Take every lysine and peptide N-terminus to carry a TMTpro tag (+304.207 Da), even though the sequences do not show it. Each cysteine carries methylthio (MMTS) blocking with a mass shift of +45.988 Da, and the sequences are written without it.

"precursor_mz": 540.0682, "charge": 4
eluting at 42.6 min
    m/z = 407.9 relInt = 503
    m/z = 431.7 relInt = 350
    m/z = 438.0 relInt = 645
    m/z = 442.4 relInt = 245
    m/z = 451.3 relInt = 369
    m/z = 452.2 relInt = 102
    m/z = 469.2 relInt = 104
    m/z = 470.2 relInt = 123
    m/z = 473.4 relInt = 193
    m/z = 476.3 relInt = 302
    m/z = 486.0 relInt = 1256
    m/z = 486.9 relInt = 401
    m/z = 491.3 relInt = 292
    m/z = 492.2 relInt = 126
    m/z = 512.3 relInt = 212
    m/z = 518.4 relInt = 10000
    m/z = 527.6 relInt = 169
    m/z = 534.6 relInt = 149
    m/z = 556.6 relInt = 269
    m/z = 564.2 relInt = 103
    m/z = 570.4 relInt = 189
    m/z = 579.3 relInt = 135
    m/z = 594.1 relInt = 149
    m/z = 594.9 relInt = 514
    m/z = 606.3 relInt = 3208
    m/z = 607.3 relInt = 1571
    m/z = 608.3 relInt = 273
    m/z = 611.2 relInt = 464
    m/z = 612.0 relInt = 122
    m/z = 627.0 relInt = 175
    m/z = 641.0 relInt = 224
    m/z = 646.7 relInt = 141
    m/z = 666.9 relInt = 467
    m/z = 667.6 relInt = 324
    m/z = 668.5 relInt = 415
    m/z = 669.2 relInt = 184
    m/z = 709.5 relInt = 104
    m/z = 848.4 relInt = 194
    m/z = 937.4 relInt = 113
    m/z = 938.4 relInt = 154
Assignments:
442.4,y2^2+
451.3,y1
452.2,y1 13C
486.0,y3^2+ or y7^3+
491.3,b2
492.2,b2 13C
518.4,y8^3+
606.3,b3
607.3,b3 13C
611.2,y5^2+
Top hit: ADDPYAHLSKK (very strong)
Modified residues: only the fixed ones; Error: +1.2 ppm; Explained intensity: 70%; Source protein: ATP-binding cassette sub-family F member 1 (ABCF1, Q8NE71); Protein positions: 246-256; Order not fixed by the main ion series: A1-D2, P4-A6, H7-S9

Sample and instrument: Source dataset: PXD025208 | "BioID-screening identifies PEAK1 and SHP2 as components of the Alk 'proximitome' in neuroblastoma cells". The analysed material came from Homo sapiens. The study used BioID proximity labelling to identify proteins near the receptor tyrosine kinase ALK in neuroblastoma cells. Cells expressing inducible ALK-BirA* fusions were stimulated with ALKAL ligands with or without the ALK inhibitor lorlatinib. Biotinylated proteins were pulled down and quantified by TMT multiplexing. Sample details: strain: neuroblastoma cell line expressing inducible ALK-BirA*; material: cells; extract: streptavidin pull-down of biotinylated proteins. The proteins had been digested by trypsin. Recorded with CID fragmentation (instrument: Orbitrap Fusion Lumos). Low-resolution MS/MS; allow 0.5 m/z on fragment masses.